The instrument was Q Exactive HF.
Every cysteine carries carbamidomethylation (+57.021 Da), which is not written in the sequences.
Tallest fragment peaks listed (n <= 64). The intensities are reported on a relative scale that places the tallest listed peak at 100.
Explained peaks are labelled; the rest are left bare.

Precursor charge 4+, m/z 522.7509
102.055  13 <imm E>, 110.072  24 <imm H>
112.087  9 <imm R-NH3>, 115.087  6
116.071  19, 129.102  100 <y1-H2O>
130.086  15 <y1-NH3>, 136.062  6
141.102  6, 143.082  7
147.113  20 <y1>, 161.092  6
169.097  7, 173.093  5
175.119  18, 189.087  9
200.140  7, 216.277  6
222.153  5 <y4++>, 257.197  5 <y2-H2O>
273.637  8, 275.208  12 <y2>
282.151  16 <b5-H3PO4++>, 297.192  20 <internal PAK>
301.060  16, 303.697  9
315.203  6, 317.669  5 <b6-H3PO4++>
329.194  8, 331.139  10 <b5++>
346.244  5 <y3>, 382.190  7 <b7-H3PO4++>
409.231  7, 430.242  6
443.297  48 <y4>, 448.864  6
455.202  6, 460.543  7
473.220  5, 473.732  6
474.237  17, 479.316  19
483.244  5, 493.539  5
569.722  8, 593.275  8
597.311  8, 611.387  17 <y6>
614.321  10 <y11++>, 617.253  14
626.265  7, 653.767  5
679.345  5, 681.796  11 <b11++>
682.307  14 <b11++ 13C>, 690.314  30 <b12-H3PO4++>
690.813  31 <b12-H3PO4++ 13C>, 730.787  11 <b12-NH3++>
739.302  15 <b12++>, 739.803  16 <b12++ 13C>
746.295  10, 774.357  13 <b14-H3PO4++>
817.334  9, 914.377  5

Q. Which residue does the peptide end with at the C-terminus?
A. That is lysine (K).

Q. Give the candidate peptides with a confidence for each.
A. KLS[Phospho]HDAESEREDPAPAKK (99%)

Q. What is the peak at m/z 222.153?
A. The m/z 222.153 peak is y4++, meaning the last 4 residues (PAKK), charge 2+.